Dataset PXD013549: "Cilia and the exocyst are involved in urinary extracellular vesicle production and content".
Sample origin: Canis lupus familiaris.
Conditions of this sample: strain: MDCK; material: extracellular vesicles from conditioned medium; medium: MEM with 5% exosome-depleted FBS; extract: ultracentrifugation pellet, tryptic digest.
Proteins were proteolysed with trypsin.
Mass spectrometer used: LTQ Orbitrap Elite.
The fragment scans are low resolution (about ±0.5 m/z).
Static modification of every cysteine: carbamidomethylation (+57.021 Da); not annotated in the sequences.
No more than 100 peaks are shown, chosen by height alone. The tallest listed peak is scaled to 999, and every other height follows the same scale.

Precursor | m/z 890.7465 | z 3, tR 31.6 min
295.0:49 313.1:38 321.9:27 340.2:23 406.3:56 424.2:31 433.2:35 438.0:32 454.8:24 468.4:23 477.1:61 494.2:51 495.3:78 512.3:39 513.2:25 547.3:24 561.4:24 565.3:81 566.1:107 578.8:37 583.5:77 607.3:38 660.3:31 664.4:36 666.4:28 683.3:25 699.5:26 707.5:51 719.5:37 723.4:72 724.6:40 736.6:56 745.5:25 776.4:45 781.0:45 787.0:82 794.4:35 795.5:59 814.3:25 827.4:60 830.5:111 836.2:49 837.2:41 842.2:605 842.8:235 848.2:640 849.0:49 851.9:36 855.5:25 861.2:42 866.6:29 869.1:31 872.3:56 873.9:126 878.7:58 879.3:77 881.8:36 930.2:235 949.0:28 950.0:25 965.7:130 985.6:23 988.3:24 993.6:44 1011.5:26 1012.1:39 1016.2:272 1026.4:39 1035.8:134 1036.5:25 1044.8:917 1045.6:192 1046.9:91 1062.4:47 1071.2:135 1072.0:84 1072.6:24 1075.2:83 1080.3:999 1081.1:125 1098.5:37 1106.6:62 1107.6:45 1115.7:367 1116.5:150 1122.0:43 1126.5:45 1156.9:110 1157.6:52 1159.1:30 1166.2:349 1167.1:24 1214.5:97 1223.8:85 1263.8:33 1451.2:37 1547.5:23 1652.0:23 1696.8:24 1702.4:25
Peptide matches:
- AGPNTAAGTAAQSTGSGGGGGGGGGGGGGGERPK: almost certain, 99%
PTMs: none; Chemical formula: C103H168N40O44; Intensity explained: 61%; Bond coverage: 14 of 33; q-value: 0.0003; Taxon: Canis lupus
Matched peaks: y28++ 1080.3, y27++ 1044.8, y32+++ 848.2, y32-H2O+++ or b33+++ 842.2, y29++ 1115.7, y30++ 1166.2, y26++ 1016.2, y24++ 930.2, y28-H2O++ or b30++ 1071.2, y27-H2O++ or y27-NH3++ 1035.8, y25++ 965.7, y22++ 830.5, b7-NH3 566.1, y21++ 787.0, b7-H2O 565.3, b6-NH3 495.3, b7 583.5, b9-H2O 723.4, y20++ 736.6, b6-H2O 494.2, b12-H2O 993.6, b13 1098.5, y18++ 664.4, b10-H2O 794.4, b12 1011.5, y7-NH3 683.3, y9 814.3, y12 985.6, b4 340.2